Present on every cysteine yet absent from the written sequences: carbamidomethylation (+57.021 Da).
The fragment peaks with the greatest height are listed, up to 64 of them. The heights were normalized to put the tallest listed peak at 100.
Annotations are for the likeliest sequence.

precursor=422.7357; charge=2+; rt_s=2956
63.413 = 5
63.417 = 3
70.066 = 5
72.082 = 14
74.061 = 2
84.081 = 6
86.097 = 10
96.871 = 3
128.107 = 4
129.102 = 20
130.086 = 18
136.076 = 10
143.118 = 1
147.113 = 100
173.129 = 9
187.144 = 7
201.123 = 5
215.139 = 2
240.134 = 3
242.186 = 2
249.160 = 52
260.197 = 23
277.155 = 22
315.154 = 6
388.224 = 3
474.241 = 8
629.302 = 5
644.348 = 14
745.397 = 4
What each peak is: y(4) at 474.241, y(6) at 644.348, y(7) at 745.397, b(2) at 201.123, b(3)-H2O at 240.134, a(2) at 173.129, immonium V at 72.082, immonium T at 74.061, immonium L/I at 86.097
Interpretation: VTGIANNR, likely
Neutral mass: 843.457 Da

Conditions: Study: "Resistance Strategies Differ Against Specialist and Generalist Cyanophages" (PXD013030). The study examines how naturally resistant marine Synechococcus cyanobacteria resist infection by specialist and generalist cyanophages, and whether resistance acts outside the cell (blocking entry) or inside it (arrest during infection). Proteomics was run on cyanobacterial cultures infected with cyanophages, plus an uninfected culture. Experimental condition: organism: Synechococcus; treatment: cyanophage infection. The digest was prepared with trypsin. Precursors were fragmented using HCD; instrument: Q Exactive.